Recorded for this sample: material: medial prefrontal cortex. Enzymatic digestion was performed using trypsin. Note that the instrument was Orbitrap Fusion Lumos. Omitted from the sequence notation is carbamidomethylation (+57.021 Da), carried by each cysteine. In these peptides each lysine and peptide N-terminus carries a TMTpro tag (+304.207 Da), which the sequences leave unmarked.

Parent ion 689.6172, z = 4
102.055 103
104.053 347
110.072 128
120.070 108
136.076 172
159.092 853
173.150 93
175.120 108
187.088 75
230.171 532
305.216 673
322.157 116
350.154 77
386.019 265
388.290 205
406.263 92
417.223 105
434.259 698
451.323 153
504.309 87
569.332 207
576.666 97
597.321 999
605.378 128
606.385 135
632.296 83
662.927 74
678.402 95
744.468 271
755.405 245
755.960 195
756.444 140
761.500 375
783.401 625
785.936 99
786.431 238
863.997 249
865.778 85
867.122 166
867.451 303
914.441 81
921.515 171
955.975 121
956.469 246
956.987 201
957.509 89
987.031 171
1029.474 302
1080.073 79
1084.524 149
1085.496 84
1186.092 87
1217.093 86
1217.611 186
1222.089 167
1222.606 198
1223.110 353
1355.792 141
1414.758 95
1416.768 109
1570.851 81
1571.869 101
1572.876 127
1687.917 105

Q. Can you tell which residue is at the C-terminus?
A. Lysine, symbol K.

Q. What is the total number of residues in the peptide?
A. It contains 15 residues.

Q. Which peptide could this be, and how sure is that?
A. EYWMDSEGEMKPGRK (99%)

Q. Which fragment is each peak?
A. 102.06 [Imm-E], 104.05 [Imm-M], 136.08 [Imm-Y], 159.09 [Imm-W], 305.22 [whole tag], 322.16 [int YW-28], 350.15 [int YW], 406.26 [a1], 434.26 [b1], 451.32 [y1], 504.31 [y8(3+)], 569.33 [a2], 597.32 [b2], 662.93 [y6(2+)], 744.47 [y4-17], 755.41 [a3], 755.96 [y8(2+)], 761.50 [y4], 783.40 [b3], 864.00 [y10(2+)], 914.44 [b4], 921.52 [y11(2+)], 987.03 [y12(2+)], 1029.47 [b5], 1080.07 [y13(2+)]

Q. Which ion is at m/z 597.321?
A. m/z 597.321 represents b2, namely the first 2 residues (EY), charge 1+.

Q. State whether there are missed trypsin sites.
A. Yes, 1: after R14.

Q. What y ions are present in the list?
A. y1, y4, y6, y8, y10, y11, y12 and y13.

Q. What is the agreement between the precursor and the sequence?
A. That is an error of +3.8 ppm, since the calculated m/z is 689.6145.